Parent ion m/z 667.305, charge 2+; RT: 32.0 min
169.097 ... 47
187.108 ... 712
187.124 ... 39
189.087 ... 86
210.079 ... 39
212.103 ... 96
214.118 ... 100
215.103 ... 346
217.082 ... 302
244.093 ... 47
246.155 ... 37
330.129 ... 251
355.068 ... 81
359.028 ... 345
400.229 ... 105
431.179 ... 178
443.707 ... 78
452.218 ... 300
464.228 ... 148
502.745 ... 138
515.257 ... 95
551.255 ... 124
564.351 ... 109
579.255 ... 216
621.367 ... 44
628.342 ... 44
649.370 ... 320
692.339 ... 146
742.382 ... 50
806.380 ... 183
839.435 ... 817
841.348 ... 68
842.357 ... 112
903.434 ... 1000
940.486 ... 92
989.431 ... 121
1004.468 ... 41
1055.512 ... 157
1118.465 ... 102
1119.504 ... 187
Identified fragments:
246.155 y2
464.228 y4
579.255 y5
692.339 y6
806.380 y7
903.434 y8
452.218 y8++
502.745 y9++
1119.504 y10
215.103 b2
330.129 b3
431.179 b4
400.229 y4-CH4SO
515.257 y5-CH4SO
628.342 y6-CH4SO
742.382 y7-CH4SO
839.435 y8-CH4SO
443.707 y8-NH3++
940.486 y9-CH4SO
1055.512 y10-CH4SO
551.255 y10-H2O++
187.108 a2
189.087 DT-CO internal
212.103 PN internal
217.082 DT internal
First choice: DVDTPNLDAM[Oxidation]AR
Estimated confidence: near certain, 99%
Runners-up: -
Modifications: oxidation on M10
Monoisotopic mass: 1332.5980 Da
Intensity explained: 78%
Bond coverage: 8 of 11
Protein: Ectonucleotide pyrophosphatase/phosphodiesterase family member 7 (ENPP7, Q6UWV6)
Measured neutral mass: 1332.595 Da
Residues the ladder does not order: D1-V2, A9-M10, A11-R12

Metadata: The material is from Homo sapiens. Fragmented using HCD.